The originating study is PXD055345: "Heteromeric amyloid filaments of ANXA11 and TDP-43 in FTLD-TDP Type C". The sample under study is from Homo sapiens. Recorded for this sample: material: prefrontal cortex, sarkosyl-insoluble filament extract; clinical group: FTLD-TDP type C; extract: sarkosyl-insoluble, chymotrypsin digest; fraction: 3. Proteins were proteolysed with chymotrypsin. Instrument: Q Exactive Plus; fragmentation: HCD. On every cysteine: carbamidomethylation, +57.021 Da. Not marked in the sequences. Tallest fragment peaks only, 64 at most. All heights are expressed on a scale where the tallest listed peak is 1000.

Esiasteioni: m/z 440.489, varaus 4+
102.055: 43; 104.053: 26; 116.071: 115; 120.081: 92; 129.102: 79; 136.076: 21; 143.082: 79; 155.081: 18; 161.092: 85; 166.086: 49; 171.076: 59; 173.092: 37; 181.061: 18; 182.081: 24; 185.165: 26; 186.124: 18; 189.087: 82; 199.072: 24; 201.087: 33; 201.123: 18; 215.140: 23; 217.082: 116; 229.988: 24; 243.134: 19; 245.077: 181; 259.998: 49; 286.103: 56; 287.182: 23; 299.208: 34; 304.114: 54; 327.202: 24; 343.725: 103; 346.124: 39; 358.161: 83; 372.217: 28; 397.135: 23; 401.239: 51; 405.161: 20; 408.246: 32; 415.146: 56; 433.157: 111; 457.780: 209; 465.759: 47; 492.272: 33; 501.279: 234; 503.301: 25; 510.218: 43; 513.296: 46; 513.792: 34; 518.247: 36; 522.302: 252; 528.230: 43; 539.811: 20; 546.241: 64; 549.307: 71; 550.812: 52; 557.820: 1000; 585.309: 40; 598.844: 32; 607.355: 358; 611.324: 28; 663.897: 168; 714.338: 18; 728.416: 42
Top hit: STDELVAEVEKRNRL
P(correct): 99%
Runners-up: none
Formula: C73H127N23O27
Intensity explained: 73%
Bond coverage: 9 of 14
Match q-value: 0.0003
Precursor neutral mass: 1757.927 Da
Peaks accounted for: 102.055 E immonium, 161.092 a2, 171.076 b2-H2O, 173.092 int AE-CO, 189.087 b2, 199.072 int TD-H2O, 201.087 int AE, 215.140 int EL-CO, 217.082 int TD, 243.134 int EL, 245.077 int DE, 286.103 b3-H2O, 304.114 b3, 343.725 y5 2+, 346.124 int TDE, 358.161 int DEL, 372.217 y9 3+, 405.161 a4, 408.246 y6 2+, 415.146 b4-H2O, 433.157 b4, 457.780 y7 2+, 513.296 y8-H2O 2+, 513.792 y8-NH3 2+, 518.247 a5, 522.302 y8 2+, 528.230 b5-H2O, 546.241 b5, 549.307 y9-NH3 2+, 557.820 y9 2+, 598.844 y10-NH3 2+, 607.355 y10 2+, 663.897 y11 2+, 728.416 y12 2+